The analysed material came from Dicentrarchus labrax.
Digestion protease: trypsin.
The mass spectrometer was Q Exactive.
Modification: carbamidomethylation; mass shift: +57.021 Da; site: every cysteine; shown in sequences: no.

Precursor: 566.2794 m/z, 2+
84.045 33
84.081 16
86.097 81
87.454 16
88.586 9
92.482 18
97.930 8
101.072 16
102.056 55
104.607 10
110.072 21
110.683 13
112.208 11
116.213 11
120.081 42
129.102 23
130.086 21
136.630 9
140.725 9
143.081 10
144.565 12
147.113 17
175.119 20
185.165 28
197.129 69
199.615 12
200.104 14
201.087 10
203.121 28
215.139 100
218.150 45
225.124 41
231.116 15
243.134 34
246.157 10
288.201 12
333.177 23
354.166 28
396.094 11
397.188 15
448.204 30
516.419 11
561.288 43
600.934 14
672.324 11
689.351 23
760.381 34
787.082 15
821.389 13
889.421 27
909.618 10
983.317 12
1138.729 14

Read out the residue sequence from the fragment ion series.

Precursor neutral mass is 1130.544 Da (m/z 566.2794, charge state 2+).

y ions: C-terminus first, starting mass water plus a proton (19.018):
y1 147.113: +128.095 = K
y2 218.150: +71.037 = A
y3 333.177: +115.027 = D
y4 448.204: +115.027 = D
y5 561.288: +113.084 = L/I
y6 689.351: +128.063 = Q
y7 760.381: +71.030 = A
y8 889.421: +129.040 = E
From the final y ion to the full peptide (MH+): 242.13 = a gap, perhaps E + L/I, or K + N

So far the sequence reads [gap 242.13]EAQLDDAK, with masses in place of the unread parts. I and L are not distinguished.

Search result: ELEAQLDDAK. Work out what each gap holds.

242.13 Da is EL, whose residues add up to 242.127.
The whole peptide comes to 1130.546 Da, against 1130.544 measured.

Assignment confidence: very high
Peaks accounted for: 215.139 a2 | 86.097 immonium L/I | 102.056 a1 | 218.150 y2 | 561.288 y5 | 225.124 b2-H2O | 243.134 b2 | 760.381 y7 | 84.045 immonium E-H2O | 448.204 y4 | 354.166 b3-H2O | 889.421 y8 | 129.102 y1-H2O | 333.177 y3 | 689.351 y6 | 130.086 y1-NH3 | 147.113 y1 | 84.081 immonium K-NH3 | 101.072 immonium Q | 200.104 internal AQ | 672.324 y6-NH3 | 201.087 internal EA